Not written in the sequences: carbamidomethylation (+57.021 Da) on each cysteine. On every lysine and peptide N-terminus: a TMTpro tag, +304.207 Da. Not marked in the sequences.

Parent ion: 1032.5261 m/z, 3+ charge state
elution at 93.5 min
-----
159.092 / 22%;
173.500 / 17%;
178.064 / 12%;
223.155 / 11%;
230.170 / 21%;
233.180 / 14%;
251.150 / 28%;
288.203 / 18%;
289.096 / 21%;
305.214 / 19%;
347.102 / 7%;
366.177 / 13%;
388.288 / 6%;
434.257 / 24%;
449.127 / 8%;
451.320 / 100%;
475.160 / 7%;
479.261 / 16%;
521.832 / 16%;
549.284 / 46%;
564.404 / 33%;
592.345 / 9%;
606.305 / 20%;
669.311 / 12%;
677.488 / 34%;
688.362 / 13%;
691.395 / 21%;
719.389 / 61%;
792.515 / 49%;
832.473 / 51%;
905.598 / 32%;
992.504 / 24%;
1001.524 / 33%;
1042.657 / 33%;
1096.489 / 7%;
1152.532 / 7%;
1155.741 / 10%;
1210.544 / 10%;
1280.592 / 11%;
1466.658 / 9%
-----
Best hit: EDGILCCQGECQWLHLDLIK
Confidence: very high, 99%
PTMs: only the fixed ones
Calculated monoisotopic mass: 3094.5535 Da
Share of listed intensity explained: 81%
Bond coverage: 16 of 19
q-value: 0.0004
Observed mass: 3094.556 Da
Peak assignments: Imm-W (159.092), int LH-CO (223.155), int LH (251.150), int CQ (289.096), cleaved tag (305.214), int GEC (347.102), int HLD (366.177), b1 (434.257), int CCQ (449.127), y1 (451.320), int CQGE (475.160), int LHLD (479.261), y6^2 (521.832), b2 (549.284), y2 (564.404), b3 (606.305), y3 (677.488), a4 (691.395), b4 (719.389), y4 (792.515), b5 (832.473), y5 (905.598), b6 (992.504), y6 (1042.657), b7 (1152.532), y7 (1155.741), b8 (1280.592), b10 (1466.658)

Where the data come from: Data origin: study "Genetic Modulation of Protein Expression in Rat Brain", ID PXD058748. Biological source: Rattus norvegicus. The sample: material: whole brain. Digestion protease: trypsin. Measured on Orbitrap Fusion (HCD).